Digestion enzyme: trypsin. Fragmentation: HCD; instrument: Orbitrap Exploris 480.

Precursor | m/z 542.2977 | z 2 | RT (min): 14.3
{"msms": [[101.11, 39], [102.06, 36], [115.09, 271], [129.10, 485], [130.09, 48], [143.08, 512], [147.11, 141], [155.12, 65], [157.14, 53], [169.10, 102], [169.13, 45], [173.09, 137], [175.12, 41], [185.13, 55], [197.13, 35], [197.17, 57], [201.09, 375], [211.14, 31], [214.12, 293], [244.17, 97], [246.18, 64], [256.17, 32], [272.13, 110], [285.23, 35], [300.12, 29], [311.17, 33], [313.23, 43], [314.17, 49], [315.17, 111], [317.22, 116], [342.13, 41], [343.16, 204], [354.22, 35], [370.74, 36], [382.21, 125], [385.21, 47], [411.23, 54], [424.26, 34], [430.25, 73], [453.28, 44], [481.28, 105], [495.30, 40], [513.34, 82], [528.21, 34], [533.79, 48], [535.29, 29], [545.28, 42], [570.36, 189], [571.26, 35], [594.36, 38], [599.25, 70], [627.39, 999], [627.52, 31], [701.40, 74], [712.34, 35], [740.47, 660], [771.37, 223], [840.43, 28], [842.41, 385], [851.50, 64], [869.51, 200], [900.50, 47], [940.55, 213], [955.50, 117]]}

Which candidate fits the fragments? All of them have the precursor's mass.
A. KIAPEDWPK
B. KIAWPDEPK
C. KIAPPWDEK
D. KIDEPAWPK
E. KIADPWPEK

Choice A, KIAPEDWPK.

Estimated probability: 99%
Ions assigned: 129.10 (y(1)-H2O); 842.41 (y(7)); 771.37 (y(6)); 147.11 (y(1)); 955.50 (y(8)); 244.17 (y(2)); 430.25 (y(3)); 130.09 (y(1)-NH3); 533.79 (prec-NH3++); 313.23 (b(3)); 545.28 (y(4)); 101.11 (a(1)); 102.06 (imm E); 197.13 (b(4)-NH3++); 285.23 (a(3)); 840.43 (b(7))
Further peaks fit a co-eluting peptide: AAAELGGPVAVK [z=2] - 143.08 (b(2)); 214.12 (b(3)); 246.18 (y(2)); 317.22 (y(3)); 343.16 (b(4)); 513.34 (y(5)); 570.36 (y(6)); 627.39 (y(7)); 740.47 (y(8)); 869.51 (y(9)); 940.55 (y(10))